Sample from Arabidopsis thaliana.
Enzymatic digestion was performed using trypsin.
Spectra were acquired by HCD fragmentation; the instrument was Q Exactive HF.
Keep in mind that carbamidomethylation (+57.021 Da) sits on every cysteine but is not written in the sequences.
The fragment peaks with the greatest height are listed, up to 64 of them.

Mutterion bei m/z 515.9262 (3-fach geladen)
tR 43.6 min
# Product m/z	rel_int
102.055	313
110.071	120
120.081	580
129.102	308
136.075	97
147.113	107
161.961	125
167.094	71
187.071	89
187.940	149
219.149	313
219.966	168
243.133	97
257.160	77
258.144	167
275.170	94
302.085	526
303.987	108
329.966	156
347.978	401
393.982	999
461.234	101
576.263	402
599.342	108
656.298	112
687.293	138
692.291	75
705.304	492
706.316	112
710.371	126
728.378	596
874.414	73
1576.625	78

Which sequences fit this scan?
KLVEEEIEDGEQK 0.99

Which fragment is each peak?
102.055 is immonium E, 129.102 is y(1)-H2O, 147.113 is y(1), 257.160 is y(2)-H2O, 258.144 is y(2)-NH3, 275.170 is y(2), 461.234 is y(4), 576.263 is y(5), 599.342 is b(5), 687.293 is y(6)-H2O, 705.304 is y(6), 710.371 is b(6)-H2O, 728.378 is b(6)

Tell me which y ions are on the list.
y1, y2, y4, y5 and y6.

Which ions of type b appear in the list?
b5 and b6.

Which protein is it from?
Uncharacterized protein (AXX17_At5g58320, A0A178UJ04), residues 121 to 133; number of other genes with the same peptide: 4.